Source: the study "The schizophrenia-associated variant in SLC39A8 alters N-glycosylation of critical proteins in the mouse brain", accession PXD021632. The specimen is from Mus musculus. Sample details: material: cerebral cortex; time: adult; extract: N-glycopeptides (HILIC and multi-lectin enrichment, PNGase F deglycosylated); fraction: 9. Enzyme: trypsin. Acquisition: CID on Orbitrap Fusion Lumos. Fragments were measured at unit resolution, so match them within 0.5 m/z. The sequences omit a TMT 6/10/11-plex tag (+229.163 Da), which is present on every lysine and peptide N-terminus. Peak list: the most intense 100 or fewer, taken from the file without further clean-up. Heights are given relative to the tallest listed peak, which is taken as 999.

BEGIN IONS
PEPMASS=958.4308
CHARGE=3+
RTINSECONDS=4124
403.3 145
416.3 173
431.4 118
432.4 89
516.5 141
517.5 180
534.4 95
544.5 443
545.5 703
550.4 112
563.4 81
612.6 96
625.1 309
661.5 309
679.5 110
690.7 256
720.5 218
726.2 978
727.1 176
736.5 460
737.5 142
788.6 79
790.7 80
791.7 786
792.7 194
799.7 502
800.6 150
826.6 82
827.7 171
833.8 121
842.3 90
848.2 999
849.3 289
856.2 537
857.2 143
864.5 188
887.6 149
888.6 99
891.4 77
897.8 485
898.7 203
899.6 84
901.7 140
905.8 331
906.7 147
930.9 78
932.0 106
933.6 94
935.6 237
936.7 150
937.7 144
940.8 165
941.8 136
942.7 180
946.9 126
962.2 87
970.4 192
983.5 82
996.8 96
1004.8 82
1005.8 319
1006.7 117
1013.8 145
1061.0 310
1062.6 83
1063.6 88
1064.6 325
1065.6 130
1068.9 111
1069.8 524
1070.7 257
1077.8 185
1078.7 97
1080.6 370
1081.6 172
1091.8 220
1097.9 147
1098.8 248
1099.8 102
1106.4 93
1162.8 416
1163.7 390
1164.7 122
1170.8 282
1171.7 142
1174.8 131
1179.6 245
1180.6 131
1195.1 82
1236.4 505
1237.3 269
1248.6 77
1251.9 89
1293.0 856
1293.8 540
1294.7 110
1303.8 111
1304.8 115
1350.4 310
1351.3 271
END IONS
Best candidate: ELHDMFMDMAMLVESQGEM[+15.9949]IDR
ID confidence: fairly confident
Next best: none found
Formula: C117[13C]4H194N29[15N]O40S5
Calculated mass: 2872.2777 Da
Precursor mass error: -2.5 ppm
From protein: Syntaxin-1A (Stx1a, O35526)
Protein's organism: Mus musculus
Observed mass: 2872.271 Da
Matched peaks: 848.2 b12++, 726.2 b10++, 1293.0 b20++, 791.7 b11++, 1069.8 b16++, 1236.4 b19++, 897.8 b13++, 736.5 y6, 1162.8 b18++, 1080.6 y9, 1005.8 b15++, 1350.4 b21++, 625.1 b8++, 690.7 b9++, 1179.6 y10, 864.5 y7, 1081.6 y9 iso1, 403.3 y3, 737.5 y6 iso1, 1180.6 y10 iso1, 550.4 y4, 679.5 y5, 962.2 b14++, 1062.6 y9-H2O, 1248.6 b8